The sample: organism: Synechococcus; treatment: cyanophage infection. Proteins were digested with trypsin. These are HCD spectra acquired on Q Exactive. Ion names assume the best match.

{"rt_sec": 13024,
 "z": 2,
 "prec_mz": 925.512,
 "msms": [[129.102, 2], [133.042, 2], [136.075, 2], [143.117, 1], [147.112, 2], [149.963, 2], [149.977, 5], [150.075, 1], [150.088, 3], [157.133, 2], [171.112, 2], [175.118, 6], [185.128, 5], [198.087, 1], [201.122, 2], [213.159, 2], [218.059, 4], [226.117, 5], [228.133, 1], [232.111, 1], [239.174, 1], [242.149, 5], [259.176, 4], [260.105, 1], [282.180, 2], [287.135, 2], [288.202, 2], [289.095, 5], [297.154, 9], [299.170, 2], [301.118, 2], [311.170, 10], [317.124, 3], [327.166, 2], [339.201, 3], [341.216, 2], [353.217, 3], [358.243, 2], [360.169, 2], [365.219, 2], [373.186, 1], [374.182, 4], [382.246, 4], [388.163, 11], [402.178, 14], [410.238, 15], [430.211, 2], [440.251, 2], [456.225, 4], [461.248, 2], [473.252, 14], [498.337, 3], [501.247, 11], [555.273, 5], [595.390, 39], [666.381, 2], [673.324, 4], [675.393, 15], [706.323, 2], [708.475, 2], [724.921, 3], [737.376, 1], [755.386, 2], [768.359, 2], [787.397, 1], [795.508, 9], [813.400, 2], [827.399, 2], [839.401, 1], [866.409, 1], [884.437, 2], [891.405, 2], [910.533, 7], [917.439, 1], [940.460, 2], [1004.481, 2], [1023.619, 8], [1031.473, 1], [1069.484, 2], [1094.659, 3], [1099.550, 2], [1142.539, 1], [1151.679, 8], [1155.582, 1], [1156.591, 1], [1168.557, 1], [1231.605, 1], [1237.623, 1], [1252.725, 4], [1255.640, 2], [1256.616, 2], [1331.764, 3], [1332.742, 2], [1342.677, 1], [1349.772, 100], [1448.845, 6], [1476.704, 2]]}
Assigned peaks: 133.042 immonium C(cam) | 157.133 a2 | 175.118 y1 | 185.128 b2 | 201.122 int(SL) | 218.059 int(GC(cam)) | 232.111 int(C(cam)V-CO) | 242.149 b3 | 260.105 int(C(cam)V) | 288.202 y2 | 289.095 int(AGC(cam)) | 317.124 int(GC(cam)V) | 327.166 int(PTGA) | 374.182 a4 | 388.163 int(AGC(cam)V) | 402.178 b4 | 440.251 int(PTGAL) | 473.252 a5 | 498.337 y4 | 501.247 b5 | 555.273 int(PTGALD) | 595.390 y5 | 666.381 y13-H2O++ | 675.393 y13++ | 708.475 y6 | 724.921 y14++ | 795.508 y7 | 827.399 b9 | 910.533 y8 | 1023.619 y9 | 1094.659 y10 | 1142.539 b12 | 1151.679 y11 | 1237.623 b13-H2O | 1252.725 y12 | 1255.640 b13 | 1331.764 y13-H2O | 1332.742 y13-NH3 | 1349.772 y13 | 1448.845 y14
Rank 1: LAGC(cam)VPTGALDSLPPLLR
Probability correct: 99%
Modified residues: carbamidomethylation on C4
Molecular formula: C82H140N22O24S
Monoisotopic mass: 1849.0132 Da
Matched intensity: 69%
Cleavages seen: 15 of 17
Precursor neutral mass: 1849.009 Da
Order not shown by the fragments: L1-A2, P15-L16